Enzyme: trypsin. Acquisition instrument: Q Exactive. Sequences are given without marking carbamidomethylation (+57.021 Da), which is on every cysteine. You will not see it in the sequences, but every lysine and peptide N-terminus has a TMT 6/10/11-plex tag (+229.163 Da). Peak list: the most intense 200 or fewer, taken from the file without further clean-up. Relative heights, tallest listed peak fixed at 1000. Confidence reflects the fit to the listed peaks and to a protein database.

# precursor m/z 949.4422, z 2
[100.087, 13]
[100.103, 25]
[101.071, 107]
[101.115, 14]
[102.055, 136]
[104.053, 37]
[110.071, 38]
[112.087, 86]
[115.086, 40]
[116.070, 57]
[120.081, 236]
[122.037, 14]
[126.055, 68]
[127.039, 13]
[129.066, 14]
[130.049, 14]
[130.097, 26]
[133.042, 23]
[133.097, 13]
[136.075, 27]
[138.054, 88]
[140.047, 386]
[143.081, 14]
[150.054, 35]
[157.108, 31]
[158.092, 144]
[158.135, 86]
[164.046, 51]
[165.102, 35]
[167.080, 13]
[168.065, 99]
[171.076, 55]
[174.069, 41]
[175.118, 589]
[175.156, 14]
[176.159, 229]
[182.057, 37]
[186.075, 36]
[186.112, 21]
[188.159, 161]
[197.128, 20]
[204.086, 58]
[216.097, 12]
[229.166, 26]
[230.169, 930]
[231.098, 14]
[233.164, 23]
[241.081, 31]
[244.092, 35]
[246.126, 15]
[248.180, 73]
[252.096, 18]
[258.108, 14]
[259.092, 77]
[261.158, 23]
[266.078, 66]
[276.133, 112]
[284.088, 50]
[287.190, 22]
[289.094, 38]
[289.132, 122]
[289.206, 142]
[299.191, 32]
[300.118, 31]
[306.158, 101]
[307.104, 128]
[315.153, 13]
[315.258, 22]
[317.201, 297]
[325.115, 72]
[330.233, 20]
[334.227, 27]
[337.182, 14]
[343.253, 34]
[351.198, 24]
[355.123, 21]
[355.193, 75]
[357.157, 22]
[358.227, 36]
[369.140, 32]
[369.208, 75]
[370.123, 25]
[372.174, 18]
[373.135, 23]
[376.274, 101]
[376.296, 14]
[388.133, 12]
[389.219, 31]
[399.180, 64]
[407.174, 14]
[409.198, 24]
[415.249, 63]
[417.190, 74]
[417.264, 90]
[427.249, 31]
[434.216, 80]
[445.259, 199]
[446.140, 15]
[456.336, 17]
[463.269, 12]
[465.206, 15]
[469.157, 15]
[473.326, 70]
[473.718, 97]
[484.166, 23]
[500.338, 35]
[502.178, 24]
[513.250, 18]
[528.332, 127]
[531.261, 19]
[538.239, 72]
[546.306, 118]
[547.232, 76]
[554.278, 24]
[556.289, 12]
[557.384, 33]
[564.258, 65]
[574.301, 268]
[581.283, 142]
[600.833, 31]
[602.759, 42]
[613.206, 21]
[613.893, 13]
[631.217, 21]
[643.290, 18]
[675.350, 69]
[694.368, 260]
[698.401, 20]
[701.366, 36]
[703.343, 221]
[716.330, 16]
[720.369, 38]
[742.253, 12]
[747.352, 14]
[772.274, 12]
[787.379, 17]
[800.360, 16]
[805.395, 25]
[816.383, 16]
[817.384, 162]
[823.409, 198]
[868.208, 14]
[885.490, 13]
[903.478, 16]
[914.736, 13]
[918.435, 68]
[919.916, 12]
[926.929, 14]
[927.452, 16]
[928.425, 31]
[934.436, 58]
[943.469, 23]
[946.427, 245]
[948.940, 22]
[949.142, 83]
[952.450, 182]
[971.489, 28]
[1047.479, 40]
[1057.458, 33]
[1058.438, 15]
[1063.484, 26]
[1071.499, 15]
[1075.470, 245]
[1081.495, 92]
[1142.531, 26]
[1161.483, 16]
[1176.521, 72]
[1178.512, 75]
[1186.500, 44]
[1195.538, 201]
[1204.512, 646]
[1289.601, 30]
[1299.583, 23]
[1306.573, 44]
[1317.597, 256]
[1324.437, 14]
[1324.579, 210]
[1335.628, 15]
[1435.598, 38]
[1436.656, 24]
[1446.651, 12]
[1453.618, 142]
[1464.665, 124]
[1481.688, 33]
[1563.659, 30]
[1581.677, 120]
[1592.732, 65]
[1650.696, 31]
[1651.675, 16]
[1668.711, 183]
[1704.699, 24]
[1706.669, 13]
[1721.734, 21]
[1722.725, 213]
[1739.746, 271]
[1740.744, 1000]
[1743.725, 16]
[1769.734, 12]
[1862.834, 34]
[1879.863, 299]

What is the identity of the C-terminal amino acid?
Arginine [R].

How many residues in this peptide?
Peptide length = 13 residues.

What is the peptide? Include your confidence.
SQEENEEEIFQMR
Confidence in the match: firm
Alternative assignments: none in contention

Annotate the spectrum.
  101.071 Imm-Q
  102.055 Imm-E
  104.053 Imm-M
  112.087 Imm-R-NH3
  120.081 Imm-F
  157.108 y1-H2O
  158.092 y1-NH3
  175.118 y1
  216.097 internal EN-CO
  230.169 tag ion
  231.098 internal EE-CO
  233.164 internal IF-CO
  241.081 internal EE-H2O
  244.092 internal EN
  258.108 internal QE
  259.092 internal EE
  261.158 internal IF
  276.133 internal FQ
  289.132 y2-NH3
  289.206 a1
  306.158 y2
  317.201 b1
  355.123 internal EEN-H2O
  370.123 internal EEE-H2O
  372.174 internal EEI
  373.135 internal EEN
  388.133 internal EEE
  389.219 internal IFQ
  407.174 internal FQM
  417.190 y3-NH3
  417.264 a2
  427.249 b2-H2O
  434.216 y3
  445.259 b2
  502.178 internal EENE
  546.306 a3
  556.289 b3-H2O
  564.258 y4-NH3
  574.301 b3
  581.283 y4
  675.350 a4
  694.368 y5
  703.343 b4
  800.360 b5-NH3
  805.395 y6-H2O
  817.384 b5
  823.409 y6
  918.435 a6
  928.425 b6-H2O
  934.436 y7-H2O
  946.427 b6
  952.450 y7
  1047.479 a7
  1057.458 b7-H2O
  1058.438 b7-NH3
  1063.484 y8-H2O
  1075.470 b7
  1081.495 y8
  1176.521 a8
  1178.512 y9-NH3
  1186.500 b8-H2O
  1195.538 y9
  1204.512 b8
  1289.601 a9
  1299.583 b9-H2O
  1306.573 y10-H2O
  1317.597 b9
  1324.579 y10
  1435.598 y11-H2O
  1446.651 b10-H2O
  1453.618 y11
  1464.665 b10
  1563.659 y12-H2O
  1581.677 y12
  1592.732 b11

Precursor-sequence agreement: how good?
The calculated m/z is 949.4436, so the error is -1.5 ppm.

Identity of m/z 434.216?
It is y3 at m/z 434.216: the last 3 residues (QMR), charge 1+.

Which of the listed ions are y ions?
y1, y2, y3, y4, y5, y6, y7, y8, y9, y10, y11 and y12.

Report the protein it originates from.
RanBD1 domain-containing protein (NEMVEDRAFT_v1g185023, A7S303), residues 33 to 45.